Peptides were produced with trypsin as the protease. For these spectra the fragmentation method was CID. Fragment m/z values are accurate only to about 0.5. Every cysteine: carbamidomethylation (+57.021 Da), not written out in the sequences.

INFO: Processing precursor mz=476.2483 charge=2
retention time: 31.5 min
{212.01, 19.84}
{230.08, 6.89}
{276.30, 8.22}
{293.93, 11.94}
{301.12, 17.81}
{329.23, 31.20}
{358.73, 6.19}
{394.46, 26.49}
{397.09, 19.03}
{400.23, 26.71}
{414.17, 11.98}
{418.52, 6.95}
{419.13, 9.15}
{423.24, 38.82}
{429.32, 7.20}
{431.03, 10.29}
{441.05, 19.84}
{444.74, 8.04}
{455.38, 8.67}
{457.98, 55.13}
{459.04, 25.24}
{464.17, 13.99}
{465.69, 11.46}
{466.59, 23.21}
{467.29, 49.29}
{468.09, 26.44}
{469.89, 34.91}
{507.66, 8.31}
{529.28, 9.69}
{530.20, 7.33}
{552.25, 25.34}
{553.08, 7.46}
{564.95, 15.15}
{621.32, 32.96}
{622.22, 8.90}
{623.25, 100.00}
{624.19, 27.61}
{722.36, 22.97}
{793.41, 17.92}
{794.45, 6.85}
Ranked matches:
#1 ASAVAEFTR 0.99
Modified residues: none
Backbone bonds with an ion: 6 of 8
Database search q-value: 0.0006
Marked peaks: 623.25 [y5]; 467.29 [prec-18^2+]; 423.24 [y3]; 329.23 [b4]; 624.19 [y5 isotope]; 400.23 [b5]; 552.25 [y4]; 722.36 [y6]; 212.01 [b3-18]; 793.41 [y7]; 529.28 [b6]; 276.30 [y2]; 553.08 [y4 isotope]; 230.08 [b3]; 794.45 [y7 isotope]